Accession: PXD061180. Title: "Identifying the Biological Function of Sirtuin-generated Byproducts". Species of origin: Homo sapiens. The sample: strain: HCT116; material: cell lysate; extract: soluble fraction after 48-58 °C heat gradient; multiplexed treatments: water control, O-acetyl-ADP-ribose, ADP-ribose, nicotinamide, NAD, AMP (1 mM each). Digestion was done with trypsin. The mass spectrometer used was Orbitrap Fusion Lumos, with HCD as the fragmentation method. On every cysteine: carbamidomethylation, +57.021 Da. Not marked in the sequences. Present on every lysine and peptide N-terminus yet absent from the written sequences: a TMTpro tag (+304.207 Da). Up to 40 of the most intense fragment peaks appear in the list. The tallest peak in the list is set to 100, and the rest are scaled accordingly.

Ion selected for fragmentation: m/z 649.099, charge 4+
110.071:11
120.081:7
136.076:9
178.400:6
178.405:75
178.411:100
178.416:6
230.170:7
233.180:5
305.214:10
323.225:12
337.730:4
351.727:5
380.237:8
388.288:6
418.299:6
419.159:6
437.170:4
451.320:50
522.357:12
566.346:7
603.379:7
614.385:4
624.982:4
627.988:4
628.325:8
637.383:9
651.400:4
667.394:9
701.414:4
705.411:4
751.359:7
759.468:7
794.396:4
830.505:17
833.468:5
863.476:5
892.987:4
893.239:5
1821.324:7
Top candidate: LQGVGALGQAASDNSGPEDAK
Chance of being right: 0.90
Modified residues: only the fixed ones; Formula: C97[13C]14H183N27[15N]4O39; Bonds covered: 8 of 20; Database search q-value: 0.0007; Precursor neutral mass: 2592.367 Da; Residues whose order the peaks leave open: Q2-G3, V4-G5, L7-G16, P17-E18
Marked peaks:
| m/z | ion |
|---|---|
| 451.320 | y1+ |
| 830.505 | b6+ |
| 522.357 | y2+ |
| 305.214 | tag ion |
| 637.383 | y3+ |
| 603.379 | b3+ |
| 759.468 | b5+ |
| 418.299 | b1+ |
| 863.476 | y5+ |